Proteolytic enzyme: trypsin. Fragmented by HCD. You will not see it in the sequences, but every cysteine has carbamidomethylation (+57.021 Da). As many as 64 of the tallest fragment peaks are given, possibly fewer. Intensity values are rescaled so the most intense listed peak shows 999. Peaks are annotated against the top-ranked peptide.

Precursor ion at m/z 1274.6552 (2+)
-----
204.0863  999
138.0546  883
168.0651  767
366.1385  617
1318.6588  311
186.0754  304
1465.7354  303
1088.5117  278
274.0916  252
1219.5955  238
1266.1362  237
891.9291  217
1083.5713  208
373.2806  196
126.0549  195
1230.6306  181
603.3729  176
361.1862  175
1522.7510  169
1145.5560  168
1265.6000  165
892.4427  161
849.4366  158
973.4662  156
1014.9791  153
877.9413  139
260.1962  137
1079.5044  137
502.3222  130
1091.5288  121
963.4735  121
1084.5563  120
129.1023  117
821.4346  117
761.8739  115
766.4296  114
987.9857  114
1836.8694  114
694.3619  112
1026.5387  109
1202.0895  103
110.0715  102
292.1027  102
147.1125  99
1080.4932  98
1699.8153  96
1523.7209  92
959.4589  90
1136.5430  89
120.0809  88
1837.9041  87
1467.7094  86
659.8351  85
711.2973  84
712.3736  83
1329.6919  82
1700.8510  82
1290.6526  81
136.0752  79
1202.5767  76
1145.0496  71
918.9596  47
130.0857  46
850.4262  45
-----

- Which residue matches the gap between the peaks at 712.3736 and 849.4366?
  The residue matching the gap of 137.0630 is histidine (H), residue mass 137.0589.

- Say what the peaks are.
  * 110.0715 = Imm-H
* 120.0809 = Imm-F
* 129.1023 = y1-H2O
* 130.0857 = y1-NH3
* 136.0752 = Imm-Y
* 147.1125 = y1
* 260.1962 = y2
* 361.1862 = b3
* 373.2806 = y3
* 502.3222 = y4
* 603.3729 = y5
* 659.8351 = b11++
* 694.3619 = b6-H2O
* 712.3736 = b6
* 761.8739 = b13++
* 766.4296 = y6
* 821.4346 = a7
* 849.4366 = b7
* 850.4262 = y14++
* 891.9291 = b15++
* 918.9596 = y15++
* 963.4735 = b8
* 973.4662 = b16++
* 1014.9791 = b17-H2O++
* 1026.5387 = y8
* 1079.5044 = b18-H2O++
* 1083.5713 = y9
* 1088.5117 = b18++
* 1091.5288 = b9
* 1136.5430 = b19-NH3++
* 1145.0496 = b19++
* 1145.5560 = b19++ isotope
* 1202.5767 = b10-NH3
* 1219.5955 = b10
* 1230.6306 = y10
* 1266.1362 = precursor-NH3++
* 1318.6588 = b11
* 1329.6919 = y11
* 1465.7354 = b12
* 1522.7510 = b13

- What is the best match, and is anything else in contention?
  - FVNLTHHNQQVFGPYYTEILK, 0.99